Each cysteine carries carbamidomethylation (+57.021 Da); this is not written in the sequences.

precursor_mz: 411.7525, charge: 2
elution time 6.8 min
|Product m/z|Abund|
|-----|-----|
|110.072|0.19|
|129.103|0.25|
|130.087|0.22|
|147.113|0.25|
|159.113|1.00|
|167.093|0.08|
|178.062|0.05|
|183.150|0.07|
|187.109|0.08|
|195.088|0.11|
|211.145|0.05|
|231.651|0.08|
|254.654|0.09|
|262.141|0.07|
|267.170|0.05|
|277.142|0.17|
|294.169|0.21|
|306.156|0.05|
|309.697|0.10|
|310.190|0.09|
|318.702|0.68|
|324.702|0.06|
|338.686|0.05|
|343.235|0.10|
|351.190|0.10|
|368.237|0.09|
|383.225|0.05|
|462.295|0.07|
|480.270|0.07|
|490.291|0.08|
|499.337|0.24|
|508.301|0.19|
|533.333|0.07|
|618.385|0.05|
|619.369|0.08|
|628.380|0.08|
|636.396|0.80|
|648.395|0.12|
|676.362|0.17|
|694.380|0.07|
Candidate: SVHRPVK
Est. probability: 0.99
Chemical formula: C36H63N13O9
Error: +4.0 ppm
Bonds covered: 5 of 6
Protein match: Microfibrillar-associated protein 5 (MFAP5, Q13361)
Taxon: Homo sapiens
Termini: one end was not made by the enzyme
Order taken from the database: P5-V6
Peak assignments: 110.07 is immonium H, 129.10 is y1-H2O, 130.09 is y1-NH3, 147.11 is y1, 159.11 is a2, 187.11 is b2, 294.17 is int HR, 306.16 is b3-H2O, 310.19 is y5-NH3++, 318.70 is y5++, 343.24 is y3, 368.24 is y6++, 480.27 is b4, 490.29 is int VHRP, 499.34 is y4, 619.37 is y5-NH3, 636.40 is y5

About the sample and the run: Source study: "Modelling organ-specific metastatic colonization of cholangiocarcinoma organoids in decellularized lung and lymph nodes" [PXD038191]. In terms of species, the sample is from Homo sapiens. The sample: material: decellularized lung tissue. Proteolytic enzyme: trypsin. MS instrument: Orbitrap Fusion Lumos | fragmentation: HCD.